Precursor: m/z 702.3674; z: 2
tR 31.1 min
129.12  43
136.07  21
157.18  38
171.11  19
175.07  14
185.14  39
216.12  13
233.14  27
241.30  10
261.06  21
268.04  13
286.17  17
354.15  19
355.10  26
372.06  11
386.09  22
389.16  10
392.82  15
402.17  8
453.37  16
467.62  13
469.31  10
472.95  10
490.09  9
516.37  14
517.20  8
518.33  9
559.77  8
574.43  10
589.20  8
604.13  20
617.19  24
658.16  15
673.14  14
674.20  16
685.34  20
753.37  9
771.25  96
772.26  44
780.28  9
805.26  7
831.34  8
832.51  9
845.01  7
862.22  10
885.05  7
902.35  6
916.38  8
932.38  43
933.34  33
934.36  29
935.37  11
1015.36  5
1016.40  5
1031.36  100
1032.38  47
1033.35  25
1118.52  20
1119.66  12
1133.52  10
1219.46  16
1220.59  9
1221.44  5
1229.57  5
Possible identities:
1. ALTSPYPGSQVQR (confidence 99%)
Modifications: none
Chemical formula: C61H98N18O20
Precursor mass error: -0.2 ppm
Explained intensity: 56%
Cleavages seen: 9 of 12
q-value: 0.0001
From protein: ADP-ribose pyrophosphatase, mitochondrial (nudt9.L, Q0IHC0)
Taxon: Xenopus laevis
Precursor neutral mass: 1402.720 Da
Order taken from the database: A1-L2, S9-Q10, V11-Q12
Explained peaks:
mz,ion
136.07,imm. Y
157.18,a2 or y1-H2O
175.07,y1
185.14,b2
268.04,b3-H2O
286.17,b3
355.10,b4-H2O
386.09,y7 2+
402.17,y3
467.62,y8 2+
516.37,y9 2+
559.77,y10 2+
617.19,y5
674.20,y6
771.25,y7
772.26,y7 isotope
916.38,y8-H2O
934.36,y8
935.37,y8 isotope
1031.36,y9
1032.38,y9 isotope
1118.52,y10
1119.66,y10 isotope
1219.46,y11
1220.59,y11 isotope
1229.57,b12

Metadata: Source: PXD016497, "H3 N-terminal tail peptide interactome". Species sampled: Xenopus laevis. The study asks why the histone variant H3.3, and in particular its serine 31, is required for Xenopus gastrulation. Biotinylated H3.3 N-terminal tail peptides (wild type, S31A, phospho-mimic S31D) were used as baits in pull-downs from interphase or mitotic Xenopus egg extracts to identify proteins attracted or repelled by the S31 change. Sample details: material: egg extract; extract: biotinylated H3.3 N-terminal tail peptide pull-down, streptavidin beads. The proteins were cleaved with trypsin. Precursors were fragmented using HCD; instrument: Orbitrap Fusion. Fragment m/z values are accurate only to about 0.5.